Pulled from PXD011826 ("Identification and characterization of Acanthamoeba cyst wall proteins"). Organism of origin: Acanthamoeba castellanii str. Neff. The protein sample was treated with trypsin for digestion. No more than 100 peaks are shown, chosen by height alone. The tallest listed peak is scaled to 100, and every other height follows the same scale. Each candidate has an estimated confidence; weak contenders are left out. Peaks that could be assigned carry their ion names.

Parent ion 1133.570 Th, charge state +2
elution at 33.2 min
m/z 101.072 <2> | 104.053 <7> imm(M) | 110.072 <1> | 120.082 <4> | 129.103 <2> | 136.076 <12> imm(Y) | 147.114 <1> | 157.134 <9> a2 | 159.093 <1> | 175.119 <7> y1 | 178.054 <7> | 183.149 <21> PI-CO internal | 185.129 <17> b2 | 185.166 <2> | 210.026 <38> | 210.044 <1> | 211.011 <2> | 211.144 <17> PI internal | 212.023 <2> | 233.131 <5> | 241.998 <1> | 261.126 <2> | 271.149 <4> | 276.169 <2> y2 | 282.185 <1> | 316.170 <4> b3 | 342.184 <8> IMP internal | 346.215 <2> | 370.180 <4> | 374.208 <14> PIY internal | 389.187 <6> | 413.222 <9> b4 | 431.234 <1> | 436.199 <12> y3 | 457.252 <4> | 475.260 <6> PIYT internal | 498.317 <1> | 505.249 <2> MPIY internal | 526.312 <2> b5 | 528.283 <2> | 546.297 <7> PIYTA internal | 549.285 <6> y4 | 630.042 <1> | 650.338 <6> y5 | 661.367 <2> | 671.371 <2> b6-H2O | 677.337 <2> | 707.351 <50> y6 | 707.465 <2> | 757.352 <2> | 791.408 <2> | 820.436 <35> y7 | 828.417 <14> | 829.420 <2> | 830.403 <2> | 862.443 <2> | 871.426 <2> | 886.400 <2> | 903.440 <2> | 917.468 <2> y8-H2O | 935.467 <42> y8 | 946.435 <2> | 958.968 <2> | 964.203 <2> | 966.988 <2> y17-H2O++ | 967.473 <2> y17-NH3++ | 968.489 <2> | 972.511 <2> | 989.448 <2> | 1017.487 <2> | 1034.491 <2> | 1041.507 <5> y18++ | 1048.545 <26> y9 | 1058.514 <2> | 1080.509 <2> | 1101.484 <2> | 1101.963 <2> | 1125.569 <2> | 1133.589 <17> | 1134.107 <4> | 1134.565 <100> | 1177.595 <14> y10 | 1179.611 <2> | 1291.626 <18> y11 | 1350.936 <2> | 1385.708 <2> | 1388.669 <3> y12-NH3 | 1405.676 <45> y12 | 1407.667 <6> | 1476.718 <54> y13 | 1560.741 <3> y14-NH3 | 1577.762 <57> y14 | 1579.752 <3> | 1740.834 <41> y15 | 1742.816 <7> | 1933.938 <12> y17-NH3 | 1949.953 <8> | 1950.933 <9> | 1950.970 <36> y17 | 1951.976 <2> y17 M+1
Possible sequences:
1. AIMPIYTANNEIDIGTLC[+57.0215]TR | 99%
Modifications: carbamidomethylation on C18 | Chemical formula: C97H160N26O32S2 | Explained intensity: 66% | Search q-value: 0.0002 | Species: Acanthamoeba castellanii | Residues whose order the peaks leave open: A1-I2